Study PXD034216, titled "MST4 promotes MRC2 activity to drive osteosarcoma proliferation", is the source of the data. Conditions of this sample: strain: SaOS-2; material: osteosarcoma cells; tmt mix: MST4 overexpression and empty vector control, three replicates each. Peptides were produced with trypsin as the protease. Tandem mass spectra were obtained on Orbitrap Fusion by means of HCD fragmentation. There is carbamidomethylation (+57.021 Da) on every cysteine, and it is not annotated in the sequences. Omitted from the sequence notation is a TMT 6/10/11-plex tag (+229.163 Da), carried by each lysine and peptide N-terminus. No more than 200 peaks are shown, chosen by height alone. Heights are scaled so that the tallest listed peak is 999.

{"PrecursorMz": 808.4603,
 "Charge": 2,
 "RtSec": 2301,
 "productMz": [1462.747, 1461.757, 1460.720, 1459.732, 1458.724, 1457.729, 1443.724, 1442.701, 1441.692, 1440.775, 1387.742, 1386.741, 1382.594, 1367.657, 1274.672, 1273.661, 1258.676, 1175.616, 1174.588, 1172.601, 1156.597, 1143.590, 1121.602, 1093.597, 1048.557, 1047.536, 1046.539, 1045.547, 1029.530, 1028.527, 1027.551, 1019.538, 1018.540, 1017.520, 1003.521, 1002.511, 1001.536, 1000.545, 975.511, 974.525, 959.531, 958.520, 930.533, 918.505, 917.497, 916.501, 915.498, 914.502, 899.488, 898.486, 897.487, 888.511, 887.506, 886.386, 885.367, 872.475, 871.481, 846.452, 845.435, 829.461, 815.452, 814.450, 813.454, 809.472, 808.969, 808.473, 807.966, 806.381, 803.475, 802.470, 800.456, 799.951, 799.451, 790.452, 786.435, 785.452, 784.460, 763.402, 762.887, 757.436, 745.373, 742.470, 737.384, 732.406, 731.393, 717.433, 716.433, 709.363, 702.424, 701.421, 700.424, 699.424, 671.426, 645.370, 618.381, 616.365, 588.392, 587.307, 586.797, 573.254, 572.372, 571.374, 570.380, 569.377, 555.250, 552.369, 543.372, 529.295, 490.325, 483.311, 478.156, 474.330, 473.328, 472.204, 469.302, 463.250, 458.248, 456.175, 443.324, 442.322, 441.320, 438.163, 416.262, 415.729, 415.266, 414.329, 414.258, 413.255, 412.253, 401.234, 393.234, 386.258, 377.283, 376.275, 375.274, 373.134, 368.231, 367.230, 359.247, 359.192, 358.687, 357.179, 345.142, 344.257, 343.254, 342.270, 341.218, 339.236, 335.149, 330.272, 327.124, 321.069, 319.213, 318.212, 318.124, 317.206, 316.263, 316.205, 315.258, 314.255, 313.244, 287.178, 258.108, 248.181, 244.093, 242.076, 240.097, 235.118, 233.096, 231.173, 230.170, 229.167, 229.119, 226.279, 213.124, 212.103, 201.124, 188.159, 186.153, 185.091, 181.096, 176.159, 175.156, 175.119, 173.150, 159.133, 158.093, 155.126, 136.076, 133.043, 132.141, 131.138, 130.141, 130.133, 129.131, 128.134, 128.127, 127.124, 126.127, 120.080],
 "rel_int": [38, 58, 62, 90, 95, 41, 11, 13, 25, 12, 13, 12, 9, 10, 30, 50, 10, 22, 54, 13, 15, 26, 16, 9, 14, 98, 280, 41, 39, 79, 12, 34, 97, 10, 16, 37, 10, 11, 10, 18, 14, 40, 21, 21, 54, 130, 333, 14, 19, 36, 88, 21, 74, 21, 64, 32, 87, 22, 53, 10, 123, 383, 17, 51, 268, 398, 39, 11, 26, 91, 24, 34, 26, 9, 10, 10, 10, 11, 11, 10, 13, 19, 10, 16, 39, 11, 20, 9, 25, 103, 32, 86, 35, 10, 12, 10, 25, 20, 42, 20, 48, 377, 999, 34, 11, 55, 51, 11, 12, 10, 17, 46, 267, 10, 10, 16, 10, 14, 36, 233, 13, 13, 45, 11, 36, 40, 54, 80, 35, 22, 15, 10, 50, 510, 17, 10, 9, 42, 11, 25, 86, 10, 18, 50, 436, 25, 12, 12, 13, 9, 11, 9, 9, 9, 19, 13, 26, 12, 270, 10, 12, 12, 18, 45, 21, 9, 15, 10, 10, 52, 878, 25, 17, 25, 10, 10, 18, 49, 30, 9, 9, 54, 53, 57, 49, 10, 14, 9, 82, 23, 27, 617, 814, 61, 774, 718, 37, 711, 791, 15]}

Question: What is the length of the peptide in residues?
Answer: 10 residues in total.

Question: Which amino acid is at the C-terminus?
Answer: K, lysine.

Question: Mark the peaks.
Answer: reporter ion = 126.127 | reporter ion = 127.124 | reporter ion = 128.127 | reporter ion = 128.134 | reporter ion = 129.131 | reporter ion = 130.133 | reporter ion = 130.141 | reporter ion = 131.138 | reporter ion M+1 = 132.141 | VE-CO internal = 201.124 | VE internal = 229.119 | intact tag = 230.170 | intact tag M+1 = 231.173 | TM internal = 233.096 | EQ-H2O internal = 240.097 | QD internal = 244.093 | EQ internal = 258.108 | a1+ = 315.258 | a1+ M+1 = 316.263 | b1+ = 343.254 | b1+ M+1 = 344.257 | QDT internal = 345.142 | VEQ internal = 357.179 | y1-NH3+ = 359.247 | EQD internal = 373.134 | y1+ = 376.275 | a2+ = 414.329 | b2+ = 442.322 | b2+ M+1 = 443.324 | VEQD internal = 472.204 | y2+ = 473.328 | y2+ M+1 = 474.330 | a3+ = 543.372 | y3-H2O+ = 552.369 | y3+ = 570.380 | a4+ = 671.426 | b4+ = 699.424 | b4+ M+1 = 700.424 | y4+ = 701.421 | y4+ M+1 = 702.424 | y5-H2O+ = 784.460 | precursor-H2O++ = 799.451 | precursor-NH3++ = 799.951 | precursor-NH3++ M+1 = 800.456 | y5+ = 802.470 | y5+ M+1 = 803.475 | b5+ = 814.450 | b5+ M+1 = 815.452 | a6+ = 887.506 | a6+ M+1 = 888.511 | b6-H2O+ = 897.487 | b6-H2O+ M+1 = 898.486 | b6-H2O+ M+2 = 899.488 | b6+ = 915.498 | b6+ M+1 = 916.501 | b6+ M+2 = 917.497 | b6+ M+3 = 918.505 | a7+ = 1018.540 | a7+ M+1 = 1019.538 | y7-H2O+ = 1027.551 | b7-H2O+ = 1028.527 | b7-H2O+ M+1 = 1029.530 | y7+ = 1045.547 | b7+ = 1046.539 | b7+ M+1 = 1047.536 | b8+ = 1143.590 | y8+ = 1174.588 | y9+ = 1273.661 | y9+ M+1 = 1274.672

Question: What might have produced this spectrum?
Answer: IVEQDTMPPK
ID confidence: firm, 99%
Not ruled out: none found

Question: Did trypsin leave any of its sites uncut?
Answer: Zero missed sites.

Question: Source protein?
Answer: ATP-dependent RNA helicase DDX3X (DDX3X, O00571), residues 364 to 373; number of other genes with the same peptide: 1.

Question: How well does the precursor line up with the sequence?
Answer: m/z calculated: 808.4601. Resulting error: +0.2 ppm.

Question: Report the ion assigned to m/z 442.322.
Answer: m/z 442.322 is identified as b2+, representing the first 2 residues (IV), charge 1+.